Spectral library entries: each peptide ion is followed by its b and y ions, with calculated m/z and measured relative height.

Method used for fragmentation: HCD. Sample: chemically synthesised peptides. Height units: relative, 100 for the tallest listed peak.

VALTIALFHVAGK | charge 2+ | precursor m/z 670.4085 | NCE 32
[
• 1240.741; 3 (y12)
• 1169.704; 18 (y11)
• 1136.683; 1 (b11)
• 1056.620; 61 (y10)
• 966.577; 5 (b9)
• 955.572; 48 (y9)
• 842.488; 100 (y8)
• 771.451; 38 (y7)
• 658.367; 35 (y6)
• 620.874; 6 (y12²⁺)
• 585.356; 18 (y11²⁺)
• 528.814; 14 (y10²⁺)
• 511.299; 26 (y5)
• 498.329; 4 (b5)
• 478.290; 10 (y9²⁺)
• 421.748; 4 (y8²⁺)
• 385.245; 26 (b4)
• 374.240; 13 (y4)
• 284.197; 21 (b3)
• 275.171; 18 (y3)
• 204.134; 13 (y2)
• 171.113; 51 (b2)
• 147.113; 13 (y1)
]

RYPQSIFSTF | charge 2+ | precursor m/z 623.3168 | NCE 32
[
• 1080.547; 16 (b9)
• 979.500; 37 (b8)
• 926.462; 2 (y8)
• 892.468; 68 (b7)
• 745.399; 100 (b6)
• 632.315; 54 (b5)
• 545.283; 19 (b4)
• 501.234; 2 (y4)
• 490.253; 2 (b8²⁺)
• 446.737; 2 (b7²⁺)
• 417.224; 1 (b3)
• 373.203; 4 (b6²⁺)
• 354.166; 4 (y3)
• 320.172; 11 (b2)
• 316.661; 8 (b5²⁺)
• 267.134; 45 (y2)
• 166.086; 49 (y1)
]

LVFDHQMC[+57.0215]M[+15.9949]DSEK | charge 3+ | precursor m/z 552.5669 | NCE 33
[
• 1296.465; 1 (y10)
• 1181.438; 3 (y9)
• 1044.380; 15 (y8)
• 916.321; 24 (y7)
• 785.280; 15 (y6)
• 771.805; 32 (y12²⁺)
• 722.271; 100 (y11²⁺)
• 690.773; 32 (b11²⁺)
• 648.736; 24 (y10²⁺)
• 625.250; 7 (y5)
• 591.223; 63 (y9²⁺)
• 478.214; 9 (y4)
• 363.187; 27 (y3)
• 276.155; 7 (y2)
• 213.160; 39 (b2)
• 147.113; 28 (y1)
]

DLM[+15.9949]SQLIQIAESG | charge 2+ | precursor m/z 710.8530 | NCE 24
[
• 1258.635; 18 (b11)
• 1129.592; 29 (b10)
• 1058.555; 54 (b9)
• 945.471; 50 (b8)
• 817.412; 71 (b7)
• 704.328; 86 (b6)
• 604.294; 54 (y6)
• 591.244; 32 (b5)
• 476.235; 32 (y5)
• 376.154; 18 (b3)
• 363.151; 32 (y4)
• 292.114; 43 (y3)
• 229.118; 25 (b2)
• 163.071; 100 (y2)
]

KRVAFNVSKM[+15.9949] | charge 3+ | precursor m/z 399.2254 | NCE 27
[
• 902.521; 3 (b8)
• 815.489; 2 (b7)
• 741.360; 3 (y6)
• 716.420; 30 (b6)
• 602.377; 28 (b5)
• 594.292; 24 (y5)
• 534.287; 4 (y9²⁺)
• 515.811; 3 (b9²⁺)
• 480.249; 49 (y4)
• 455.309; 14 (b4)
• 451.764; 1 (b8²⁺)
• 408.248; 6 (b7²⁺)
• 384.272; 2 (b3)
• 381.180; 100 (y3)
• 371.184; 2 (y6²⁺)
• 358.714; 11 (b6²⁺)
• 301.692; 18 (b5²⁺)
• 294.148; 18 (y2)
• 285.203; 2 (b2)
• 240.628; 6 (y4²⁺)
• 228.158; 3 (b4²⁺)
• 166.053; 25 (y1)
]

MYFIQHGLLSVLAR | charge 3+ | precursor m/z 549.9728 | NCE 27
[
• 1093.648; 3 (y10)
• 990.487; 3 (b8)
• 965.589; 10 (y9)
• 877.403; 1 (b7)
• 828.530; 12 (y8)
• 771.509; 2 (y7)
• 758.935; 51 (y13²⁺)
• 677.404; 100 (y12²⁺)
• 658.425; 9 (y6)
• 603.870; 16 (y11²⁺)
• 547.327; 7 (y10²⁺)
• 545.341; 14 (y5)
• 483.298; 11 (y9²⁺)
• 458.309; 4 (y4)
• 442.180; 3 (b3)
• 359.240; 4 (y3)
• 295.111; 14 (b2)
• 246.156; 2 (y2)
• 175.119; 1 (y1)
]

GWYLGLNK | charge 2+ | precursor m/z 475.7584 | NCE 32
[
• 707.409; 93 (y6)
• 544.345; 47 (y5)
• 431.261; 58 (y4)
• 407.171; 12 (b3)
• 374.240; 8 (y3)
• 261.156; 37 (y2)
• 244.108; 100 (b2)
• 147.113; 5 (y1)
]

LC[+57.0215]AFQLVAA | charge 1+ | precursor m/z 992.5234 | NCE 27
[
• 903.476; 26 (b8)
• 832.439; 62 (b7)
• 733.370; 100 (b6)
• 620.286; 94 (b5)
• 501.303; 11 (y5)
• 492.228; 28 (b4)
• 345.159; 52 (b3)
• 274.122; 29 (b2)
• 161.092; 2 (y2)
]

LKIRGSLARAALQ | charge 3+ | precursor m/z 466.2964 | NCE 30
[
• 886.510; 1 (y9)
• 655.425; 2 (b6)
• 642.399; 58 (y12²⁺)
• 629.373; 6 (y6)
• 625.906; 100 (b12²⁺)
• 578.352; 88 (y11²⁺)
• 569.364; 70 (b11²⁺)
• 558.336; 2 (y5)
• 533.846; 3 (b10²⁺)
• 521.809; 3 (y10²⁺)
• 498.327; 4 (b9²⁺)
• 384.758; 2 (b7²⁺)
• 260.160; 4 (y2)
• 242.186; 3 (b2)
• 147.076; 32 (y1)
]

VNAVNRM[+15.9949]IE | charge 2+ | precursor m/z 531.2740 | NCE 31
[
• 914.488; 12 (b8)
• 848.429; 90 (y7)
• 801.404; 27 (b7)
• 777.392; 85 (y6)
• 678.324; 100 (y5)
• 654.368; 7 (b6)
• 564.281; 13 (y4)
• 424.718; 6 (y7²⁺)
• 401.205; 12 (b7²⁺)
• 389.200; 6 (y6²⁺)
• 384.224; 13 (b4)
• 327.688; 7 (b6²⁺)
• 285.156; 76 (b3)
• 261.145; 20 (y2)
• 214.119; 89 (b2)
• 148.060; 42 (y1)
]